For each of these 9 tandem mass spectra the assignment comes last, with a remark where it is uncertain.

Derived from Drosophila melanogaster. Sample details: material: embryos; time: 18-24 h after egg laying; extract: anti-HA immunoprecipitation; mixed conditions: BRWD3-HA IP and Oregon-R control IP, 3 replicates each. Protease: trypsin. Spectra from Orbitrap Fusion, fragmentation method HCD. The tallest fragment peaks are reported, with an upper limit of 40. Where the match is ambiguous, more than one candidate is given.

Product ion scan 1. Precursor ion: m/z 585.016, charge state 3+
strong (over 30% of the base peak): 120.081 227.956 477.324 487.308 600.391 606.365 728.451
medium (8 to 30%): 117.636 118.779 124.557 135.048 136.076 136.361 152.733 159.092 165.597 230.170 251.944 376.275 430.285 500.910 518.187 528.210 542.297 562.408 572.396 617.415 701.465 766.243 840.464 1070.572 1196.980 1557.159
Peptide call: (tmt)-SLGLQLASFETK(tmt) as its M+1 isotope (99%)
Molecular formula: C74[13C]8H136N16[15N]2O23
Matched intensity: 52%
Protein match: MIP03875p (nw, C3KGN2)
Stretches of unproven order: S1-L2, L6-A7, S8-F9
Matched peaks: 600.391: b4, 487.308: b3, 728.451: b5, 477.324: y2, 120.081: imm(F), 606.365: y3, 430.285: b2, 376.275: y1, 840.464: y5, 230.170: tag ion, 572.396: a4

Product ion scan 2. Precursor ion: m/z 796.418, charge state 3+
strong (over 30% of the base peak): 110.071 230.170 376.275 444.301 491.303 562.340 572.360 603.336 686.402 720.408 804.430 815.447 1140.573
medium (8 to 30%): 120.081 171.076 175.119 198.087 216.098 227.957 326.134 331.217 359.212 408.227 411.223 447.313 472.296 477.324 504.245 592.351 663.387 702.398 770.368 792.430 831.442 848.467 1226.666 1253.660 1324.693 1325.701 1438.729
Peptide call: (tmt)-TLQNELD(-h2o)DLANTQGTADK(tmt) (45%); else (tmt)-TLQNELDD(-h2o)LANTQGTADK(tmt) (45%)
Localization is not certain.
Protein match: Myosin heavy chain, non-muscle (zip, Q99323)
Matched peaks (first sequence): 376.275: y1, 230.170: tag ion, 720.408: y5, 815.447: b5, 572.360: b3, 562.340: y3, 1140.573: b8, 491.303: y2, 686.402: b4, 444.301: b2, 216.098: internal-NT, 663.387: y4, 331.217: b1, 1253.660: b9, 1325.701: b10 isotope, 1324.693: b10, 831.442: y6-NH3, 702.398: y5-H2O, 198.087: internal-NT-H2O, 848.467: y6, 1438.729: b11, 326.134: internal-LD(-h2o)D

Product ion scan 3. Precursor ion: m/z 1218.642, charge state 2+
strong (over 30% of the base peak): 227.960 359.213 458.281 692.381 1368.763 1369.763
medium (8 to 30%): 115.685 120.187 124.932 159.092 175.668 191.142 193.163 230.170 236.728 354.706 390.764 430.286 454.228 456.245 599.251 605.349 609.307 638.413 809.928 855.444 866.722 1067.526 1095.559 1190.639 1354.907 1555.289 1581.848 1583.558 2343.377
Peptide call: (tmt)-EVFSYPDPVWLLLNAEGTR as its M+1 isotope (85%); else none of these (15%)
Molecular formula: C111[13C]4H172N25[15N]O32
Matched intensity: 45%
Protein match: 1-Acylglycerol-3-phosphate O-acyltransferase 4, isoform A (Agpat4, Q9VV49)
Stretches of unproven order: P6-D7, P8-R19
Matched peaks: 1369.763: y12 isotope, 1368.763: y12, 359.213: b1, 692.381: b4, 458.281: b2, 430.286: a2, 159.092: imm(W), 1067.526: b7, 855.444: b5, 230.170: tag ion, 605.349: b3

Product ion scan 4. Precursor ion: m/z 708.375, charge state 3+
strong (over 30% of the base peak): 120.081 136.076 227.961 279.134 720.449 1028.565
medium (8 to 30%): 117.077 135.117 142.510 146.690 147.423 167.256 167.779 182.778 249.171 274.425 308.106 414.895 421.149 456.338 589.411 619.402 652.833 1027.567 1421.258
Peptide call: (tmt)-LIYTYSGLFC(cam)VAINPY (85%); else none of these (15%)
Molecular formula: C99[13C]4H152N19[15N]O26S
Matched intensity: 47%
Cleavage: one end was not made by the enzyme
Stretches of unproven order: L1-I2, Y5-G7, L8-N14, P15-Y16
Matched peaks: 279.134: y2, 136.076: imm(Y), 120.081: imm(F), 720.449: b4, 619.402: b3, 308.106: internal-FC(cam), 1027.567: b7, 456.338: b2

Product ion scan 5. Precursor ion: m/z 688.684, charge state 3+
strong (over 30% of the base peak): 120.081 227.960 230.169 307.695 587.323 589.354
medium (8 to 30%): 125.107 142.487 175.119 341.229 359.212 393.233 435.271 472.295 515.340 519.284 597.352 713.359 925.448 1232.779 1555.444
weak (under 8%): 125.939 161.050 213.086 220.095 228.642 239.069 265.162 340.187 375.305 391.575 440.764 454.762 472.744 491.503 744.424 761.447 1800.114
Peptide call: (tmt)-RLDFFETPDYDFLR as its M+1 isotope (99%)
Molecular formula: C94[13C]4H140N21[15N]O27
Matched intensity: 36%
Stretches of unproven order: R1-D3, P8-D9, Y10-D11, F12-L13
Matched peaks: 230.169: tag ion, 120.081: imm(F), 307.695: b3²⁺, 175.119: y1, 435.271: y3, 713.359: y5, 519.284: b6²⁺, 925.448: y7, 597.352: b3-NH3, 744.424: b4-NH3, 761.447: b4, 454.762: b5²⁺

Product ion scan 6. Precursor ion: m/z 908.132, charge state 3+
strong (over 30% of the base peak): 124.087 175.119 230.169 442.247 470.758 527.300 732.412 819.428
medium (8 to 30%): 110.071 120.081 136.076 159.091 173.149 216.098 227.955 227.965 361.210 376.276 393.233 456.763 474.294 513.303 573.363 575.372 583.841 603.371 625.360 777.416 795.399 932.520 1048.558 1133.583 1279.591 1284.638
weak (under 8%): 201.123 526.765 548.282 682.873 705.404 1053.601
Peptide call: (tmt)-MLVMDLNSPIVNDEC(cam)K(tmt)NDR as its M+1 isotope (90%)
Molecular formula: C108[13C]8H195N29[15N]2O37S3
Matched intensity: 30%
Protein match: Innexin inx2 (Inx2, Q9V427)
Stretches of unproven order: M4-D5, N7-S8, P9-V11, N12-D18
Matched peaks: 230.169: tag ion, 819.428: b5, 175.119: y1, 474.294: b2, 573.363: b3, 361.210: b1, 1279.591: y8, 1133.583: b8, 932.520: b6

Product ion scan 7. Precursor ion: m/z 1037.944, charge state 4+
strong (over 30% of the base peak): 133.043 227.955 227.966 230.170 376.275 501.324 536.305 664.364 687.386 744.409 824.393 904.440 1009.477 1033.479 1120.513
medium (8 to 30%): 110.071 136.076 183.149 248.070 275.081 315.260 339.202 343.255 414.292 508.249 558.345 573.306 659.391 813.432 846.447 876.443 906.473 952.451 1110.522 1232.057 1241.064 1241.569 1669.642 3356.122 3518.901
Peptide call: (tmt)-IASGEGC(cam)ESC(cam)NC(cam)DPIGALHEQC(cam)NSYTGQC(cam)QC(cam)K(tmt) (99%)
Molecular formula: C159[13C]8H264N48[15N]2O61S6
Matched intensity: 83%
Protein match: Laminin subunit beta-1 (LanB1, P11046)
Stretches of unproven order: C10-D13, P14-Y25
Matched peaks: 536.305: y2, 376.275: y1, 230.170: tag ion, 687.386: b5, 664.364: y3, 744.409: b6, 824.393: y4, 1033.479: b8, 133.043: imm(C(cam)), 1009.477: y6, 904.440: b7, 501.324: b3, 1120.513: b9, 558.345: b4, 414.292: b2, 136.076: imm(Y), 1669.642: b13, 343.255: b1, 1110.522: y7, 110.071: imm(H), 315.260: a1, 876.443: a7, 248.070: internal-SC(cam), 952.451: y5, 659.391: a5, 339.202: internal-PIGA, 275.081: internal-C(cam)N, 508.249: internal-LHEQ, 1232.057: y19-NH3²⁺

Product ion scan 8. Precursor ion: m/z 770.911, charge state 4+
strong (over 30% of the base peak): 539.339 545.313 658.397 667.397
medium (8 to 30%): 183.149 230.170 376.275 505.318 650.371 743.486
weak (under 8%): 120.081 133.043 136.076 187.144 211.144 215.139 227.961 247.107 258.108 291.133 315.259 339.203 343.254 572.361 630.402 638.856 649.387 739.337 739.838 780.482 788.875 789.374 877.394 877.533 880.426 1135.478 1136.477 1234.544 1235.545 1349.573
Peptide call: AGEC(cam)TEEEVDK(tmt)VVTIISNPLQYK(tmt) (90%)
Molecular formula: C129[13C]8H224N30[15N]2O45S
Matched intensity: 37%
Stretches of unproven order: A1-E3, C4-K11, V13-N18
Matched peaks: 667.397: y3, 539.339: y2, 376.275: y1, 230.170: tag ion, 650.371: y3-NH3, 877.533: y5, 136.076: imm(Y), 739.838: b11²⁺ isotope, 780.482: y4, 258.108: b3, 339.203: internal-PLQ, 572.361: internal-VDK(tmt), 133.043: imm(C(cam)), 739.337: b11²⁺, 649.387: y3-H2O, 788.875: b12²⁺

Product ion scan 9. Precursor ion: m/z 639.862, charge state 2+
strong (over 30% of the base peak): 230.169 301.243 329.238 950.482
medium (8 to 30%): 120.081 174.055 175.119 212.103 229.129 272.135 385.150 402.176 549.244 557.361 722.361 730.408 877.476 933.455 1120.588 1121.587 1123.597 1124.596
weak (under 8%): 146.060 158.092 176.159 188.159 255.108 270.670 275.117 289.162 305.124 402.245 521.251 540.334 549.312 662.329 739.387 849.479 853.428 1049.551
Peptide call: (tmt)-VPNW(kyn)FLNR (90%)
Molecular formula: C57[13C]4H92N15[15N]O14
Matched intensity: 76%
Stretches of unproven order: none
Matched peaks: 230.169: tag ion, 950.482: y7, 301.243: a1, 329.238: b1, 175.119: y1, 402.176: internal-PNW(kyn), 722.361: y5-NH3, 212.103: internal-PN, 730.408: b4, 120.081: imm(F), 272.135: y2-NH3, 933.455: y7-NH3, 549.244: internal-PNW(kyn)F, 877.476: b5, 540.334: b3, 158.092: y1-NH3, 549.312: y4, 853.428: y6, 662.329: internal-PNW(kyn)FL, 849.479: a5, 739.387: y5, 305.124: internal-NW(kyn), 402.245: y3, 289.162: y2